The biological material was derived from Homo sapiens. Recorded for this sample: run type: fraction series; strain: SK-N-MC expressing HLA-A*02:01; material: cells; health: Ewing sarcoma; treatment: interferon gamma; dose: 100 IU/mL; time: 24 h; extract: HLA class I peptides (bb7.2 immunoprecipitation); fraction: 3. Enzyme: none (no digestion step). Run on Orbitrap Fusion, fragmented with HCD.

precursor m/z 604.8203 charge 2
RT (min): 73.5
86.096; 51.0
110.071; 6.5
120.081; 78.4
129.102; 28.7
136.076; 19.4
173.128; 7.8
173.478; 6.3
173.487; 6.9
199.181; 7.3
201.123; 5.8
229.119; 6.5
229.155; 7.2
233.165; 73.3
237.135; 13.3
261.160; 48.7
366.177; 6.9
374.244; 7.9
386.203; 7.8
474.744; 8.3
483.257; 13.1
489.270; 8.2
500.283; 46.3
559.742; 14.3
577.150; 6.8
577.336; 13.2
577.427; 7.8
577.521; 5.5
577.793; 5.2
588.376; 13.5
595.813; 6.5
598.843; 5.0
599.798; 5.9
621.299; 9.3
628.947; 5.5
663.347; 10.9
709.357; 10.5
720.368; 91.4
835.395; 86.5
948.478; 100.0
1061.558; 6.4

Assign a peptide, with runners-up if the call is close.
FLIDGYPREV
Posterior probability: 0.99

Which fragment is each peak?
- 86.096: L/I immonium
- 120.081: F immonium
- 136.076: Y immonium
- 229.119: y2-H2O
- 233.165: a2
- 261.160: b2
- 374.244: b3
- 386.203: y3-NH3
- 474.744: y8^2+
- 483.257: y4-NH3
- 489.270: b4
- 500.283: y4
- 595.813: prec-H2O^2+
- 663.347: y5
- 709.357: b6
- 720.368: y6
- 835.395: y7
- 948.478: y8
- 1061.558: y9

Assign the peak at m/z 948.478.
The ion y8 gives the peak at m/z 948.478; it corresponds to the last 8 residues (IDGYPREV), charge 1+.